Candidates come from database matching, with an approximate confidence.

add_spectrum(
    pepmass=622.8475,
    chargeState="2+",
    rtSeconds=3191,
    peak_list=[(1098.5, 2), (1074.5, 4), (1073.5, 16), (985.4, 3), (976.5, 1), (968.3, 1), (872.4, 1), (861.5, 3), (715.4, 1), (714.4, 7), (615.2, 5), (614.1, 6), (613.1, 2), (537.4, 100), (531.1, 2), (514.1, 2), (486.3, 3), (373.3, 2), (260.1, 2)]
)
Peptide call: GNPDFVELLLK, 99%
Modified residues: none | Chemical formula: C58H93N13O17 | Monoisotopic mass: 1243.6812 Da | Precursor error: -0.6 ppm | Cleavages seen: 7 of 10 | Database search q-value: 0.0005 | Observed mass: 1243.680 Da
Peak identities: y2+ at 260.1, y3+ at 373.3, y4+ at 486.3, y6+ at 714.4, y7+ at 861.5, y9+ at 1073.5, y9++ at 537.4, b5+ at 531.1, b8+ at 872.4, b9+ at 985.4, b10+ at 1098.5, b5-NH3+ at 514.1, b9-NH3+ at 968.3, y6+ isotope at 715.4, y9+ isotope at 1074.5

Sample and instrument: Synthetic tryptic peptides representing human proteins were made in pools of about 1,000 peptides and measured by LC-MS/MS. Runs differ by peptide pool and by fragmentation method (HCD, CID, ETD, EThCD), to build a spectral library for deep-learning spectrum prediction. Conditions of this sample: run type: standard; material: synthetic tryptic peptide pool. Instrument: Orbitrap Fusion ETD, CID. The fragment scans are low resolution (about ±0.5 m/z). Material: synthetic peptides.